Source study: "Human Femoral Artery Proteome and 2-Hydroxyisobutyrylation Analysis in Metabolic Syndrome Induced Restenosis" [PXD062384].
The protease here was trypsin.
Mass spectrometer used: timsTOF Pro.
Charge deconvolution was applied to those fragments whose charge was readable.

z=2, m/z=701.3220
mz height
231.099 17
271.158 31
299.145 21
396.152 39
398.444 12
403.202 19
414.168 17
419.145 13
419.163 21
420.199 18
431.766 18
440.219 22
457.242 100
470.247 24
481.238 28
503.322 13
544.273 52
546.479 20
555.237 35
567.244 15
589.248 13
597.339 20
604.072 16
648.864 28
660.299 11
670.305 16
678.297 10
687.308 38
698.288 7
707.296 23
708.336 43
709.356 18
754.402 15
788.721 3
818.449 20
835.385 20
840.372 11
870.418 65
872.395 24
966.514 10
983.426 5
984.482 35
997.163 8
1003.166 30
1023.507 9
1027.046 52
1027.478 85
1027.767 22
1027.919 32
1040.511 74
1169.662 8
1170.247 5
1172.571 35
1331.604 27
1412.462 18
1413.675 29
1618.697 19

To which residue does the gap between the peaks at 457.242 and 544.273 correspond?
The peaks are 87.031 apart, matching serine (S) with residue mass 87.032.

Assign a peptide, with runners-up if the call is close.
TEMGLYYSYFK [0.99]

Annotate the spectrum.
| m/z | ion |
|---|---|
| 231.10 | b2 |
| 414.17 | internal-YYS |
| 419.16 | b4 |
| 440.22 | y3-NH3 |
| 457.24 | y3 |
| 544.27 | y4 |
| 840.37 | b7-H2O |
| 870.42 | y6 |
| 1040.51 | y8 |

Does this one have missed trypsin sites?
The peptide contains none.